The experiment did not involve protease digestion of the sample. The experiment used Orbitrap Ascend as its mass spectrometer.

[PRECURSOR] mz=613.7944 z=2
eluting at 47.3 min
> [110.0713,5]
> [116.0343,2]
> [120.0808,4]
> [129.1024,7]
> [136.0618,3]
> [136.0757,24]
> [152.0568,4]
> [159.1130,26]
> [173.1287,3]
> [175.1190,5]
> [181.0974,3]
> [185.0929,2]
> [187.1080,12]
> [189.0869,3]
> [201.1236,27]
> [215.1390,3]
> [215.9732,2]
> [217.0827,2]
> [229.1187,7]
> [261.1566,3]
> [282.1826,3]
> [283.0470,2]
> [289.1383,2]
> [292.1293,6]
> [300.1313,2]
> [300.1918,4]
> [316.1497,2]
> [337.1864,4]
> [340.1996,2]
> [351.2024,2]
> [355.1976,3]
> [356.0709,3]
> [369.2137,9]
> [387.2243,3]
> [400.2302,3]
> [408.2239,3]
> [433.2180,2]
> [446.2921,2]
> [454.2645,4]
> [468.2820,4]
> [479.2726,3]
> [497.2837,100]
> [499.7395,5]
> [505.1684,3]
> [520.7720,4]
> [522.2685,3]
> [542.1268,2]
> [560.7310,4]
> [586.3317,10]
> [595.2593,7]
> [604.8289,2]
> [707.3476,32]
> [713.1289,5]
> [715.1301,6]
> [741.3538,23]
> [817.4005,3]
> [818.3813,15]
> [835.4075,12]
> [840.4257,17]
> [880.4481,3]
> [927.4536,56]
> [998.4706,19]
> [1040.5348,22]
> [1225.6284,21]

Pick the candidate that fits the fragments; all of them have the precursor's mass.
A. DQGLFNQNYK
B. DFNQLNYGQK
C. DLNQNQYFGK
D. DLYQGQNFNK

The answer is D, DLYQGQNFNK. Matches (b and y ions) = 0 for A, 0 for B, 4 for C and 8 for D.

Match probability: 99%
Assigned peaks: y2 at 261.1566, y3 at 408.2239, y4 at 522.2685, y6 at 707.3476, y7 at 835.4075, y8 at 998.4706, y8++ at 499.7395, b2 at 229.1187, y1-H2O at 129.1024, y7-NH3 at 818.3813, a2 at 201.1236, int. GQN at 300.1313, immonium F at 120.0808, immonium Y at 136.0757